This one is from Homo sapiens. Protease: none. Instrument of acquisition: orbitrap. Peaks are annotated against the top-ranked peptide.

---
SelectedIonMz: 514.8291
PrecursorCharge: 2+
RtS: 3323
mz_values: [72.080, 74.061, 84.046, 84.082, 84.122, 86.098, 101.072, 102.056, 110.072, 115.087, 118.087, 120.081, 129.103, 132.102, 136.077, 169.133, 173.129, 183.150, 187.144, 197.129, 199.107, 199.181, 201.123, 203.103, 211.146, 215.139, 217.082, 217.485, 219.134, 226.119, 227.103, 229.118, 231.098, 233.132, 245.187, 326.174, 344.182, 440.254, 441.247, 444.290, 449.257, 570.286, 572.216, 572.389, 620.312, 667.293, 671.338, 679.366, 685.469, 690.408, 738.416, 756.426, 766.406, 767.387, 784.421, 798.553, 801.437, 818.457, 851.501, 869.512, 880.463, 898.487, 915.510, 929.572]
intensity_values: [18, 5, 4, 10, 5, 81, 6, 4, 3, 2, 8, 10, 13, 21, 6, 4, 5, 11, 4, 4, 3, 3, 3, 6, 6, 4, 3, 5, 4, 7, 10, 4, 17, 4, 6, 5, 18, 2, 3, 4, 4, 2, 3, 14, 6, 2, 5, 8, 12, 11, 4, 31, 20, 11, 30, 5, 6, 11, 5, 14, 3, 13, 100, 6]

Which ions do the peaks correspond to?
ion	m/z
imm V	72.080
a1	74.061
imm E-H2O	84.046
imm K-NH3	84.082
imm L/I	86.098
imm E	102.056
y1	118.087
a2	203.103
b2	231.098
b3-H2O	326.174
b3	344.182
y4	444.290
y5	572.389
y6	685.469
y7	798.553

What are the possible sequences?
TEIIKIGRV
Certainty: confident, 99%

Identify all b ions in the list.
b2 and b3.

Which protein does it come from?
E3 SUMO-protein ligase KIAA1586 (KIAA1586, Q9HCI6), residues 471 to 479.

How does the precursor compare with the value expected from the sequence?
The m/z should be 514.8268 in theory, so the error is +4.5 ppm.

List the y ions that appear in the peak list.
y1, y4, y5, y6 and y7.